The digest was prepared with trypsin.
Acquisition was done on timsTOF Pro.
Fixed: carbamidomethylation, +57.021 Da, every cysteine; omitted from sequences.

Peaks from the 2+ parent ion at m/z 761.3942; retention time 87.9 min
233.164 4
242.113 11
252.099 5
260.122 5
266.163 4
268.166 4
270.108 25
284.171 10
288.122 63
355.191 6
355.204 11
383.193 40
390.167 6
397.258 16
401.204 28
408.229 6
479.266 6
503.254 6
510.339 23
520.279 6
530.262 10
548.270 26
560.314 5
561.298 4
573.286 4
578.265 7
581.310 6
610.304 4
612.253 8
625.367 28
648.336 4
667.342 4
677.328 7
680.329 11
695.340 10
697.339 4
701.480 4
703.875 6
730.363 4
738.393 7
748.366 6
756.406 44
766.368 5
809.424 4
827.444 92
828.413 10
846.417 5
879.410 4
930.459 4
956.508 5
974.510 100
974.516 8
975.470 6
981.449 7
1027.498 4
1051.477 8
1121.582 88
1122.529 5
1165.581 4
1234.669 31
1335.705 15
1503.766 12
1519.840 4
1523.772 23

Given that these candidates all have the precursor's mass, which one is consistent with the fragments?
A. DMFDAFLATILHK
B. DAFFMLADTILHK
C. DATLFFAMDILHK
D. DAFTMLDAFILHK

The answer is C. The b and y ion matches total 4 for A, 6 for B, 17 for C and 5 for D.

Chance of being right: 0.99
Peak assignments: 284.171 y2, 397.258 y3, 510.339 y4, 625.367 y5, 756.406 y6, 827.444 y7, 974.516 y8, 1121.582 y9, 561.298 y9^2+, 1234.669 y10, 1335.705 y11, 703.875 y12^2+, 288.122 b3, 401.204 b4, 548.270 b5, 695.340 b6, 766.368 b7, 266.163 y2-18, 738.393 y6-18, 809.424 y7-18, 956.508 y8-18, 270.108 b3-18, 383.193 b4-18, 530.262 b5-18, 677.328 b6-18, 748.366 b7-18, 879.410 b8-18, 260.122 a3, 520.279 a5, 667.342 a6, 408.229 internal LFF, 479.266 internal LFFA